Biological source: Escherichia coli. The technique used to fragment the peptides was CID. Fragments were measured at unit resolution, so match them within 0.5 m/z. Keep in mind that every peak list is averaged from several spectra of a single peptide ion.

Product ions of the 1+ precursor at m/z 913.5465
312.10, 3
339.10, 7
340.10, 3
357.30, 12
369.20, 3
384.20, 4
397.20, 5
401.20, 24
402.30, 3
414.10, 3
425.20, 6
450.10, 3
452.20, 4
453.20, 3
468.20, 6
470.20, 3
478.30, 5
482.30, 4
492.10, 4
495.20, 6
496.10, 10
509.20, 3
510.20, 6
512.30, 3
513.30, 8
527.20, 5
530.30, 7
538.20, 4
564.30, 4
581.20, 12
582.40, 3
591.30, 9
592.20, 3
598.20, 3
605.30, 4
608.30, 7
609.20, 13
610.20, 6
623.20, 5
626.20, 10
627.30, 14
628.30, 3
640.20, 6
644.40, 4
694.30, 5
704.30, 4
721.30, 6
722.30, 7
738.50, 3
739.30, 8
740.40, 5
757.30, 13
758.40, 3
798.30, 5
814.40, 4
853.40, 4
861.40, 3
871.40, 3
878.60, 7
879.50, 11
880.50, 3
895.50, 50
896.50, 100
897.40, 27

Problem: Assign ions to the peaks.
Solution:
- y3 +LLR, 401.20
- y6 +INE, 757.30
- y5-NH3, 627.30
- b6 or y5-H2O, 626.20
- prec-H2O, 895.50
- prec-NH3, 896.50
- y3 13C, 402.30
- y5-NH3 13C, 628.30
- y6 13C, 758.40

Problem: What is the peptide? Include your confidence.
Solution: VGINELLR (near certain)

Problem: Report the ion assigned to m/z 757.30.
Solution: The peak at m/z 757.30 is the ion y6, which here means the last 6 residues (INELLR), charge 1+.

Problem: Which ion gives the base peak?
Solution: m/z 896.50 represents prec-NH3, namely the whole peptide after loss of ammonia.

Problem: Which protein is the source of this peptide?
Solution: 2,3,4,5-tetrahydropyridine-2,6-dicarboxylate N-succinyltransferase (dapD, P0A9D8), residues 264 to 271.

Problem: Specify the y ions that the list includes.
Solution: y3 and y6.